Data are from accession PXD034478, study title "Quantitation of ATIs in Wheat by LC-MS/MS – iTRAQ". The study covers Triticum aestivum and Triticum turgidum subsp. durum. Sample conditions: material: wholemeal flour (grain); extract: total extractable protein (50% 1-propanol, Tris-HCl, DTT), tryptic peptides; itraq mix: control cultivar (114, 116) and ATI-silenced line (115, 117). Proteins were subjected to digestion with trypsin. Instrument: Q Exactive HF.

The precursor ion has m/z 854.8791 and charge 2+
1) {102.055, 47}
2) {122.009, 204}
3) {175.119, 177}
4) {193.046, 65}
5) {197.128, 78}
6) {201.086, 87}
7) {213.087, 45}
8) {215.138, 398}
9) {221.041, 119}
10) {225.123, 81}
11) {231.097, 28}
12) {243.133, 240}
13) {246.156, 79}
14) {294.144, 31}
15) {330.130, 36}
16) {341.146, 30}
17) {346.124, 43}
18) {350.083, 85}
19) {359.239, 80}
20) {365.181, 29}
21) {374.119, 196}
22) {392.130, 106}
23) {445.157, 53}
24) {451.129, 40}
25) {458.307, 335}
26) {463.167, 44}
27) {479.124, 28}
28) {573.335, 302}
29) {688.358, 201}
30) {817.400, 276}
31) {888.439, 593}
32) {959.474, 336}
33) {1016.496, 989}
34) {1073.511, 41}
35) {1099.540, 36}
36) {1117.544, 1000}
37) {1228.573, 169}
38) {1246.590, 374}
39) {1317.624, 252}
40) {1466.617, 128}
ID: ELC[Methylthio]AETGAAEDDVLAR (confidence 99%)
Chemical formula: C68H113N19O28S2
Theoretical neutral mass: 1707.7444 Da
Error: -0.4 ppm
Neutral mass: 1707.744 Da
Order not fixed by the main ion series: E1-L2
Fragment matches:
1) {102.055, 47} a1
2) {122.009, 204} ?
3) {175.119, 177} y1
4) {193.046, 65} internal C[Methylthio]A-CO
5) {197.128, 78} ?
6) {201.086, 87} internal AE
7) {213.087, 45} internal ET-H2O
8) {215.138, 398} a2
9) {221.041, 119} internal C[Methylthio]A
10) {225.123, 81} b2-H2O
11) {231.097, 28} internal ET
12) {243.133, 240} b2
13) {246.156, 79} y2
14) {294.144, 31} ?
15) {330.130, 36} internal DDV
16) {341.146, 30} ?
17) {346.124, 43} ?
18) {350.083, 85} internal C[Methylthio]AE
19) {359.239, 80} y3
20) {365.181, 29} ?
21) {374.119, 196} b3-H2O
22) {392.130, 106} b3
23) {445.157, 53} b4-H2O
24) {451.129, 40} internal C[Methylthio]AET
25) {458.307, 335} y4
26) {463.167, 44} b4
27) {479.124, 28} ?
28) {573.335, 302} y5
29) {688.358, 201} y6
30) {817.400, 276} y7
31) {888.439, 593} y8
32) {959.474, 336} y9
33) {1016.496, 989} y10
34) {1073.511, 41} ?
35) {1099.540, 36} y11-H2O
36) {1117.544, 1000} y11
37) {1228.573, 169} y12-H2O
38) {1246.590, 374} y12
39) {1317.624, 252} y13
40) {1466.617, 128} y14